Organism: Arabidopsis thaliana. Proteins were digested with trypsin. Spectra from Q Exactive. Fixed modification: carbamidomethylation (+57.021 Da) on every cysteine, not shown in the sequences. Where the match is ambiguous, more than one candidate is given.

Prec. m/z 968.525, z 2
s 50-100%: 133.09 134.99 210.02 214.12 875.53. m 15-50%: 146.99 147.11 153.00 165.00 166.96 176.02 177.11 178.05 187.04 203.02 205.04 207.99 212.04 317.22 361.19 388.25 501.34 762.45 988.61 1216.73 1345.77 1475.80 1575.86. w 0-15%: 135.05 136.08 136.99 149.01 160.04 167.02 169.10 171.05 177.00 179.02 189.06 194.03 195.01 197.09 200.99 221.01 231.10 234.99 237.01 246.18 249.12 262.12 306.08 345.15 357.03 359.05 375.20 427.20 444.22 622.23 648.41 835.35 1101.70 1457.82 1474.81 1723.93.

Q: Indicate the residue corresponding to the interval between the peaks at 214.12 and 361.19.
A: The peaks are 147.07 apart, matching phenylalanine (F) with residue mass 147.07.

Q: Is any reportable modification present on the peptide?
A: None.

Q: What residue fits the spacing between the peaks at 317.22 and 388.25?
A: The gap amounts to 71.03; the matching residue is alanine (A) at residue mass 71.04.

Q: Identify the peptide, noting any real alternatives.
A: VNFTEEDLLINFLAAVK (99%)

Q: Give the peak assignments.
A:
m/z 214.12: b2
m/z 875.53: y8
m/z 762.45: y7
m/z 988.61: y9
m/z 388.25: y4
m/z 1345.77: y12
m/z 1216.73: y11
m/z 147.11: y1
m/z 361.19: b3
m/z 1575.86: y14
m/z 501.34: y5
m/z 1475.80: y13 13C
m/z 317.22: y3
m/z 1474.81: y13
m/z 246.18: y2
m/z 197.09: b2-NH3
m/z 1101.70: y10
m/z 648.41: y6
m/z 375.20: INF internal
m/z 835.35: b7
m/z 444.22: b4-H2O